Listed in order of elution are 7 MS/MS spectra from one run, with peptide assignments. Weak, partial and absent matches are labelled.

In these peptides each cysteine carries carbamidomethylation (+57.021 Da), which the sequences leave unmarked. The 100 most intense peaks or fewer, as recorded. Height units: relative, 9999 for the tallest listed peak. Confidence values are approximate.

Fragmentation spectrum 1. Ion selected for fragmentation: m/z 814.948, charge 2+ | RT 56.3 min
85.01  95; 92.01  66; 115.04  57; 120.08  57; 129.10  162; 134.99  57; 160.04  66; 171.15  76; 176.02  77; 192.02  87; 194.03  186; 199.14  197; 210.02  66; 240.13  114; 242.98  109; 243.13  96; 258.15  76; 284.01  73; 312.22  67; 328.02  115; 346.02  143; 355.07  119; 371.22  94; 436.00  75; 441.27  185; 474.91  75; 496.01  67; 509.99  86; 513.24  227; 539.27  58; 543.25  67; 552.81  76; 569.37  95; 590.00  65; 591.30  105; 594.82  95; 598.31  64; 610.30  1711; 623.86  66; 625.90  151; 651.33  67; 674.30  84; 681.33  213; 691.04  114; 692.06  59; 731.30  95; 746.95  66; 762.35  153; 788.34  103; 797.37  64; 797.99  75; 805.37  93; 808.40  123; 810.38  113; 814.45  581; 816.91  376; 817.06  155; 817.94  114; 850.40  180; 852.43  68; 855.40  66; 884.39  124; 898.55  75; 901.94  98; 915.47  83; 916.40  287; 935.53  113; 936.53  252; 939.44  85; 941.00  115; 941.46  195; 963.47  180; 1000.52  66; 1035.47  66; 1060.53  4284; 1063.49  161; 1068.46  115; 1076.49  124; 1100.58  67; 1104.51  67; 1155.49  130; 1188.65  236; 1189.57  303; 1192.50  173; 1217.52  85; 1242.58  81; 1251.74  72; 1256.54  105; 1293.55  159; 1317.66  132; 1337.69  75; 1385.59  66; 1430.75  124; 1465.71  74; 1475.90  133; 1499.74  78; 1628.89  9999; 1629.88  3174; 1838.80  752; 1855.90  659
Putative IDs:
1) VVLEKPIGSDLESSR: secure
Bonds covered: 6 of 14
Peak labels: 1628.89 -> precursor, 1060.53 -> y10, 1629.88 -> precursor isotope, 199.14 -> b2, 441.27 -> b4, 963.47 -> y9, 1317.66 -> y12, 1430.75 -> y13, 591.30 -> y5, 569.37 -> b5, 594.82 -> y11++, 171.15 -> a2, 312.22 -> b3

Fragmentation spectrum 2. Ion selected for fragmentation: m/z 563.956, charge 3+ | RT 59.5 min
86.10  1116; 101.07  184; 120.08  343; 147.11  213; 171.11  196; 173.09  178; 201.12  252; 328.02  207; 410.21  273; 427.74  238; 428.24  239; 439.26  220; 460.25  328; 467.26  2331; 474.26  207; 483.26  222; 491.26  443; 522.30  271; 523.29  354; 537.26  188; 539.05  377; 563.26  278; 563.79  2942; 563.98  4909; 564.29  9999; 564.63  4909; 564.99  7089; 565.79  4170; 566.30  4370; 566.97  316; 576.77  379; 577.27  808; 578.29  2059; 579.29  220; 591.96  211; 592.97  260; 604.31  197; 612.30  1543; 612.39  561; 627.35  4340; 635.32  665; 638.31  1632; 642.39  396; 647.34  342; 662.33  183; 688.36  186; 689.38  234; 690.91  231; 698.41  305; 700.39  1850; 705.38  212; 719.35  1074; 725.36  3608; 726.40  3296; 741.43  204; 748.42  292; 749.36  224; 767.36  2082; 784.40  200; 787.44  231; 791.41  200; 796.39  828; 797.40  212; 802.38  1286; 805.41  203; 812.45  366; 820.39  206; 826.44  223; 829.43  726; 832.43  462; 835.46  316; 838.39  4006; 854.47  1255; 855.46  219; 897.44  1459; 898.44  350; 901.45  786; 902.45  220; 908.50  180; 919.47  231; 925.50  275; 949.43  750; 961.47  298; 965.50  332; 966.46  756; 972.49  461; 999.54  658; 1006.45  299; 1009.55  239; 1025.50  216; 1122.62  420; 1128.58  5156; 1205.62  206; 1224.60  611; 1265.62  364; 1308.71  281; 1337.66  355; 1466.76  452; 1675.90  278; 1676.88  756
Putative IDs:
1) AGPAGIPTQTAFSQSTR: secure
Bonds covered: 7 of 16
Protein's organism: Pseudomonas fluorescens
Peak labels: 725.36 -> y6, 467.26 -> b6, 578.29 -> y5, 612.30 -> y11++, 897.44 -> y8, 86.10 -> imm. L/I, 796.39 -> y7, 491.26 -> y4, 898.44 -> y8 isotope, 120.08 -> imm. F, 965.50 -> b11, 439.26 -> a6, 579.29 -> y5 isotope, 1025.50 -> y9, 797.40 -> y7 isotope, 101.07 -> a2

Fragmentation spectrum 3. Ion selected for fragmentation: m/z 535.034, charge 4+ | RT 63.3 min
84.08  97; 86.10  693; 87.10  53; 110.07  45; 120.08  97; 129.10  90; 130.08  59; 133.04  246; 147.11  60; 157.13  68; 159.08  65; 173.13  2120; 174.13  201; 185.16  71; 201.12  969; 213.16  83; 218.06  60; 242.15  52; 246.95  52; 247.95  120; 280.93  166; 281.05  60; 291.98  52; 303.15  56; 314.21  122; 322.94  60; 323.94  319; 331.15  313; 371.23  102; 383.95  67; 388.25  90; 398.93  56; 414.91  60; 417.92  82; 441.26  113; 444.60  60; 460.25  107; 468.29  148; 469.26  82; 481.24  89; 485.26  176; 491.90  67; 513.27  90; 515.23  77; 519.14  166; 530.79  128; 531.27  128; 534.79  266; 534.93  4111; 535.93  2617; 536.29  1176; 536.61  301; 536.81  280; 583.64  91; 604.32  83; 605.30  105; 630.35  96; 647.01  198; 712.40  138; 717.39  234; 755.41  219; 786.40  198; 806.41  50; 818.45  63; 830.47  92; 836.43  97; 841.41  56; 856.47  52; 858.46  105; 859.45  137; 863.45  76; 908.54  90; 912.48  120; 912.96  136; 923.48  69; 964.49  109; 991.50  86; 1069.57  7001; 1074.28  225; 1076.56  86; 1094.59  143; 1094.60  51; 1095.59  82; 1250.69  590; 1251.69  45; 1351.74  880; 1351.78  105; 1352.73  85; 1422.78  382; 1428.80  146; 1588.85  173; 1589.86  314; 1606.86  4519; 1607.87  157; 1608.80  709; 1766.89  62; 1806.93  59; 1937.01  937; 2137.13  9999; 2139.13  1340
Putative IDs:
1) SIIGCPSATGVADRINHQIK: probable
Bonds covered: 13 of 19
Peak labels: 1606.86 -> y15, 173.13 -> a2, 201.12 -> b2, 1937.01 -> y18, 1351.74 -> y12, 86.10 -> imm. L/I, 1250.69 -> y11, 1422.78 -> y13, 1589.86 -> y15-NH3, 133.04 -> imm. C(cam), 755.41 -> y14++, 174.13 -> a2 isotope, 786.40 -> b8, 1588.85 -> y15-H2O, 1607.87 -> y15 isotope, 1094.59 -> y9, 531.27 -> b5, 314.21 -> b3, 912.48 -> y17++, 371.23 -> b4, 908.54 -> y7, 129.10 -> y1-H2O, 513.27 -> y19++++, 388.25 -> y3, 1352.73 -> y12 isotope, 1095.59 -> y9 isotope, 1766.89 -> y16, 147.11 -> y1, 130.08 -> y1-NH3, 87.10 -> imm. L/I isotope, 1251.69 -> y11 isotope, 110.07 -> imm. H

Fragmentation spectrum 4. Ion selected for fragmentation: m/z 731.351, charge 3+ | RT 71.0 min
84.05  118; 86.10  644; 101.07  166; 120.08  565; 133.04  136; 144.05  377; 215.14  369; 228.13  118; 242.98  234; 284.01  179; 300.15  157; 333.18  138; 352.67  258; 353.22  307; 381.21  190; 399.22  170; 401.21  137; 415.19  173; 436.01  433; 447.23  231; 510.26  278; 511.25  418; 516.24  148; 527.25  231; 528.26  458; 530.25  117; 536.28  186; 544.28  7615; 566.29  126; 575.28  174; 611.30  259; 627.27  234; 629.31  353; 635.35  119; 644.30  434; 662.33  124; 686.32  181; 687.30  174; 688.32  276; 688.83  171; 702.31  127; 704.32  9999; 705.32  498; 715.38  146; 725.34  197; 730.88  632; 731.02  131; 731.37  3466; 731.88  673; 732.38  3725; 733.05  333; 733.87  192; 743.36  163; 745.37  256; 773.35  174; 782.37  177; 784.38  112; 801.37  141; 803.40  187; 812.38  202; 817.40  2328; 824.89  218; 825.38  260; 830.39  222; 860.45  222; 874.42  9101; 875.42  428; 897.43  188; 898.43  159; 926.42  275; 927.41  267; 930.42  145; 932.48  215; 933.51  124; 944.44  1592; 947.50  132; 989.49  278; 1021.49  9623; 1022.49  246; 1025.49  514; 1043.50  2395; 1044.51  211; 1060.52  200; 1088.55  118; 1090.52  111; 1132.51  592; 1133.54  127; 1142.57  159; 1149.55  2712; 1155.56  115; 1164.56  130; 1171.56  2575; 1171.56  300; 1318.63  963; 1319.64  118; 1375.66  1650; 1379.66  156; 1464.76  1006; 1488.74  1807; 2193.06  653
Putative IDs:
1) EIGVETGGSNVQFGICPNTGR: secure
Bonds covered: 15 of 20
Protein's organism: Pseudomonas fluorescens
Peak labels: 704.32 -> y6, 1021.49 -> y9, 874.42 -> y8, 544.28 -> y5, 1149.55 -> y10, 1171.56 -> b12, 1043.50 -> b11, 817.40 -> y7, 1488.74 -> b15, 1375.66 -> b14, 944.44 -> b10, 1318.63 -> b13, 86.10 -> imm. L/I, 1132.51 -> y10-NH3, 120.08 -> imm. F, 1025.49 -> b11-H2O, 705.32 -> y6 isotope, 528.26 -> b5, 875.42 -> y8 isotope, 511.25 -> y9++, 215.14 -> a2, 629.31 -> b6, 510.26 -> b5-H2O, 926.42 -> b10-H2O, 611.30 -> b6-H2O, 352.67 -> y6++, 1022.49 -> y9 isotope, 447.23 -> y4, 527.25 -> y5-NH3, 830.39 -> b9, 1044.51 -> b11 isotope, 812.38 -> b9-H2O, 725.34 -> y13++, 381.21 -> b4-H2O, 897.43 -> y17++, 686.32 -> b7, 782.37 -> y15++, 575.28 -> y10++, 687.30 -> y6-NH3, 399.22 -> b4, 101.07 -> imm. Q, 743.36 -> b8, 300.15 -> b3, 133.04 -> imm. C(cam), 1319.64 -> b13 isotope, 84.05 -> imm. E-H2O, 228.13 -> int VQ

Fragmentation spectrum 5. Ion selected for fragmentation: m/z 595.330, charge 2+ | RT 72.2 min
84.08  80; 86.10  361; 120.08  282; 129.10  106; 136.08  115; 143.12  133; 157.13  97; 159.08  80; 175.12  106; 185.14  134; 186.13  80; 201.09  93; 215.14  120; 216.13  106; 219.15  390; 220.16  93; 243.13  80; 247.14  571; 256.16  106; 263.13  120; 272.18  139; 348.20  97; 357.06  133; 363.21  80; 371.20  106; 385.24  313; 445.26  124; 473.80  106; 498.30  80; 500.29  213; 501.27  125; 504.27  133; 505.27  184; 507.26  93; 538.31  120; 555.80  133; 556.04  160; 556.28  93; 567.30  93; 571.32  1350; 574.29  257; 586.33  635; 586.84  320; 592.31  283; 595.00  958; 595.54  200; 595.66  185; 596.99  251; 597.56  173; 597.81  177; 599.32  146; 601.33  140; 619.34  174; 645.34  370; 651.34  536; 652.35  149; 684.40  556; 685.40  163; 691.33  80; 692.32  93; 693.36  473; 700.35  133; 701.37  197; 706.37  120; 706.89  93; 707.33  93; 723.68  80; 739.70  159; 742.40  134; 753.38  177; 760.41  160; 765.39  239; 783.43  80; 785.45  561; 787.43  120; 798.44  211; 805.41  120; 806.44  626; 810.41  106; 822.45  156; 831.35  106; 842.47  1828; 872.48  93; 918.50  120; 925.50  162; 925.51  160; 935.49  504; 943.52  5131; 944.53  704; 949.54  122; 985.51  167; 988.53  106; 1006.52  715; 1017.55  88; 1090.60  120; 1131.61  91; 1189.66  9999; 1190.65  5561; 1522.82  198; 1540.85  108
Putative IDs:
1) VFTGTLADLPR: secure
Bonds covered: 10 of 10
Protein's organism: Pseudomonas fluorescens
Peak labels: 1189.66 -> precursor, 1190.65 -> precursor isotope, 943.52 -> y9, 842.47 -> y8, 571.32 -> y5, 944.53 -> y9 isotope, 586.33 -> precursor-H2O++, 247.14 -> b2, 785.45 -> y7, 684.40 -> y6, 219.15 -> a2, 86.10 -> imm. L/I, 120.08 -> imm. F, 500.29 -> y4, 619.34 -> b6, 685.40 -> y6 isotope, 925.51 -> y9-H2O, 601.33 -> b6-H2O, 272.18 -> y2, 805.41 -> b8, 918.50 -> b9, 1090.60 -> y10, 175.12 -> y1, 348.20 -> b3

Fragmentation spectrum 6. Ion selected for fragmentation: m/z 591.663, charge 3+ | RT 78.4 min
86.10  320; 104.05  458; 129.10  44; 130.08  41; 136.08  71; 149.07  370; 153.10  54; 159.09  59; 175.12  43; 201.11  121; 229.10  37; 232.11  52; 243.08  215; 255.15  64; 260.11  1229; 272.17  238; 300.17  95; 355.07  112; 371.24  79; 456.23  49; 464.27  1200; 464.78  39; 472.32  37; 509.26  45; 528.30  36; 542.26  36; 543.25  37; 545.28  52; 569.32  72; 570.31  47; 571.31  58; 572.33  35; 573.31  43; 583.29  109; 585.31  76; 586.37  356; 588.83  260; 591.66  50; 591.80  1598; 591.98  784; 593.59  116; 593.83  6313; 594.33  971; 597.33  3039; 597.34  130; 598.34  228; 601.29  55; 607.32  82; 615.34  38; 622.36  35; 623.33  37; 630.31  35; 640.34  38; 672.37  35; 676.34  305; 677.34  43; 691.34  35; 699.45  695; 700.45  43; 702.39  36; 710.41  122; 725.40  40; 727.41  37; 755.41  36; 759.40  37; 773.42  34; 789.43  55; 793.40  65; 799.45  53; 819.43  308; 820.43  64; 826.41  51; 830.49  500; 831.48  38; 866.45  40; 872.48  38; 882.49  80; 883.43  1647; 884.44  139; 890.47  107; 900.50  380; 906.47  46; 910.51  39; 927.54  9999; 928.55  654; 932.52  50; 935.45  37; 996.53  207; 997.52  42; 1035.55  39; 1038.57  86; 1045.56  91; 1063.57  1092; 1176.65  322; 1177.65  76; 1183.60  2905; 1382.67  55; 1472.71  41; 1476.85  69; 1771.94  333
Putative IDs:
1) KLVETLDTYIPEPVR: uncertain
Peak labels: 1063.57 -> b9, 900.50 -> b8, 1176.65 -> b10, 86.10 -> imm. L/I, 588.83 -> b10++, 597.34 -> y5, 710.41 -> y6, 1045.56 -> b9-H2O, 882.49 -> b8-H2O, 371.24 -> y3, 1177.65 -> b10 isotope, 136.08 -> imm. Y, 799.45 -> b7, 545.28 -> y9++, 591.66 -> precursor+++, 175.12 -> y1

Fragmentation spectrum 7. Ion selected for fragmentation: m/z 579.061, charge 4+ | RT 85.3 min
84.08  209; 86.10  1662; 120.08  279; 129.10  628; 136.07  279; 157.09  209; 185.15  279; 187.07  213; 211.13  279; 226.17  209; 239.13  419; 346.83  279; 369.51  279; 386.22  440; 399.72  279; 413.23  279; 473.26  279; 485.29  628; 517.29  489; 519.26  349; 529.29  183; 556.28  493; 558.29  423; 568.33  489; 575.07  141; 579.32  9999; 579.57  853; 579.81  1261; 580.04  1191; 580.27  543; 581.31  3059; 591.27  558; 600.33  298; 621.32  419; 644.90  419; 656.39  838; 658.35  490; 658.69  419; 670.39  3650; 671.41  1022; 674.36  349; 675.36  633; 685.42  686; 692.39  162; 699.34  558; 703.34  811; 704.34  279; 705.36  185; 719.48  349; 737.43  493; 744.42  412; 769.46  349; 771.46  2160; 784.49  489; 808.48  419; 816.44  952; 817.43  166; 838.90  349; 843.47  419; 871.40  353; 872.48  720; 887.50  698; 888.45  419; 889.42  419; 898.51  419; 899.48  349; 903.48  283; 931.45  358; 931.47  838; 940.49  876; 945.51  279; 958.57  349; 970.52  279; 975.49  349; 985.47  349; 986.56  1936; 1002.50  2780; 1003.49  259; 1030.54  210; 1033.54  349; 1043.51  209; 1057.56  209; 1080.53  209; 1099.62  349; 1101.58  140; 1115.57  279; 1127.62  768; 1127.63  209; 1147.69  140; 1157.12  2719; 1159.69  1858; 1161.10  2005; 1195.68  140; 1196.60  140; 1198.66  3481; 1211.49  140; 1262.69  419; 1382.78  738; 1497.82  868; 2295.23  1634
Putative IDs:
1) MNKSELIDAIAASADIPKAAAGR: probable
Bonds covered: 10 of 22
Peak labels: 670.39 -> y7, 1198.66 -> y13, 1002.50 -> b9, 1157.12 -> precursor++, 86.10 -> imm. L/I, 816.44 -> b7, 1497.82 -> y16, 703.34 -> b6, 1127.62 -> y12, 1382.78 -> y15, 485.29 -> y10++, 558.29 -> b10++, 898.51 -> y9, 931.45 -> b8, 985.47 -> b9-NH3, 970.52 -> b19++, 1115.57 -> b10, 704.34 -> b6 isotope, 84.08 -> imm. K-NH3

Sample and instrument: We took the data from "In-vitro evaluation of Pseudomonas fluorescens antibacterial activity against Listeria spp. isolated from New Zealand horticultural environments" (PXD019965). Sample species: Pseudomonas fluorescens. Pseudomonas fluorescens isolates from an apple packhouse that inhibit Listeria on solid media were profiled by whole-cell lysate proteomics to compare secretion system proteins, especially the type VI secretion system, among strains. Four strains were analysed. Conditions of this sample: material: cells; medium: BHI broth; time: 24 h growth; extract: whole-cell lysate, tryptic digest. Peptides were produced with trypsin as the protease. Spectrometer: TripleTOF 6600.